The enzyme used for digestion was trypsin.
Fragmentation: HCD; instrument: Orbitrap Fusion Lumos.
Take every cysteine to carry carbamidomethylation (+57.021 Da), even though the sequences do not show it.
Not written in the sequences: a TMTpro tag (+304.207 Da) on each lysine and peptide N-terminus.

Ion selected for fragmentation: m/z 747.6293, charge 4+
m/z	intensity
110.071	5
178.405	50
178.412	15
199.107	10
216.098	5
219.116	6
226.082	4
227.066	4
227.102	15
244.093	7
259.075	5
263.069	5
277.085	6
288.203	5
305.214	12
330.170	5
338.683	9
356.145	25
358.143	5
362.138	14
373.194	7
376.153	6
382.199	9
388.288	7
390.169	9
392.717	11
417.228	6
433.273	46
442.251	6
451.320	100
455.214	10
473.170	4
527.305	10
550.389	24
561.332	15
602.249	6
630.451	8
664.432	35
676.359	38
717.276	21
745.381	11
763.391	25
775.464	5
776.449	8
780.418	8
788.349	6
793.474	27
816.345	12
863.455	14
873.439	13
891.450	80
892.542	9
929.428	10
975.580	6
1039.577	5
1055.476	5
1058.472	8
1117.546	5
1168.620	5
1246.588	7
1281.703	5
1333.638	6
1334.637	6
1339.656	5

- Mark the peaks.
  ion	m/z
y1	451.320
y2	550.389
y3	664.432
y4	793.474
y5	892.542
y6	1039.577
y7	1168.620
y8	1281.703
b1	433.273
b2	561.332
b3	676.359
b4	763.391
b5	891.450
b7	1117.546
b8	1246.588
y4-H2O	775.464
y4-NH3	776.449
y6-CH4SO	975.580
b4-H2O	745.381
b5-H2O	873.439
a5	863.455
int. PE-CO	199.107
int. SQ	216.098
int. PE	227.102
int. QD	244.093
int. EM[+15.9949]-H2O	259.075
int. M[+15.9949]D	263.069
int. EM[+15.9949]	277.085
int. PEE	356.145
int. EVM[+15.9949]-H2O	358.143
int. VM[+15.9949]D	362.138
int. EVM[+15.9949]	376.153
int. LEM[+15.9949]	390.169
int. PEEV	455.214
int. PEEVM[+15.9949]	602.249
int. PEEVM[+15.9949]D	717.276
whole tag	305.214

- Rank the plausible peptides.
  QQDSQPEEVM[+15.9949]DVLEM[+15.9949]VENVK - 0.99

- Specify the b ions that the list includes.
  b1, b2, b3, b4, b5, b7 and b8.

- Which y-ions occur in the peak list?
  y1, y2, y3, y4, y5, y6, y7 and y8.